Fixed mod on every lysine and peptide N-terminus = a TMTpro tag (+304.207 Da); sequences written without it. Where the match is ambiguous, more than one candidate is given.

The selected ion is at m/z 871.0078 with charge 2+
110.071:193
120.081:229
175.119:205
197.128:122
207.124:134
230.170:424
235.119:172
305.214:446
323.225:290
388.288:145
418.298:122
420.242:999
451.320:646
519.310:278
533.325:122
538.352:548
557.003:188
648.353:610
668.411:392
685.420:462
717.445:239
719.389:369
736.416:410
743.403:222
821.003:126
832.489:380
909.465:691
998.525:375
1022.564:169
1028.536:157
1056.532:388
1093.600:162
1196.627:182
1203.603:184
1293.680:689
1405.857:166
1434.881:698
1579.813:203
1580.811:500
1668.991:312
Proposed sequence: DLIAEAMEIK (good)
Elemental formula: C65[13C]14H135N13[15N]4O23S
Calculated monoisotopic mass: 1739.9989 Da
Error: +1.3 ppm
Share of listed intensity explained: 18%
Protein: Serine/threonine-protein kinase 3 (Stk3, Q9JI10)
Residues: 289-298
Organism: Mus musculus
Peak annotations: 305.214 whole tag; 420.242 b1; 451.320 y1; 533.325 b2; 717.445 b4

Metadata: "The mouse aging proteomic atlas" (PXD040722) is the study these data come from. The sample is from Mus musculus. Experimental condition: strain: C57BL/6J; genotype: wild type; mixed in run: ages 6, 15, 24 and 30 months. Proteins were proteolysed with trypsin. Run on Orbitrap Fusion Lumos.